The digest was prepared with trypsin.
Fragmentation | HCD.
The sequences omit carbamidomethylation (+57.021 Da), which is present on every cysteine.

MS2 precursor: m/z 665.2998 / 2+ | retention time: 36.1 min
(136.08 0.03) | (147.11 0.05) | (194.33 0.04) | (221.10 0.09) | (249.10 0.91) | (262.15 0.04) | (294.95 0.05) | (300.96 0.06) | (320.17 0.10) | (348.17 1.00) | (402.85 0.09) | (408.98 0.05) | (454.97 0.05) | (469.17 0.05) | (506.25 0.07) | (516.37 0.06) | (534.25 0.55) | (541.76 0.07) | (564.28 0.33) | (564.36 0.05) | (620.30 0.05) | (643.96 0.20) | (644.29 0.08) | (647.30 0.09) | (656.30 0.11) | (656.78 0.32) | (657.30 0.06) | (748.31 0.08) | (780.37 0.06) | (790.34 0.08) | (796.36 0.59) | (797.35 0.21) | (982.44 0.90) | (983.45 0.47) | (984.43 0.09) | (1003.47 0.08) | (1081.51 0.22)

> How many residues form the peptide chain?
11 residues in total.

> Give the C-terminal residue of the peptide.
Arginine (R).

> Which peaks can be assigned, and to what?
a2 = 221.10; b2 = 249.10; y2 = 262.15; a3 = 320.17; b3 = 348.17; b4 = 534.25; y5 = 564.28; prec-H2O^2 = 656.30; prec-NH3^2 = 656.78; b6-H2O = 748.31; y7 = 796.36; y8 = 982.44; y9 = 1081.51

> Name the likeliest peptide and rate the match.
(-17.03)-QHVWMTSQSSR - firm

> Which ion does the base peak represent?
Ion: b3. m/z: 348.17. Corresponds to the first 3 residues (QHV), charge 1+.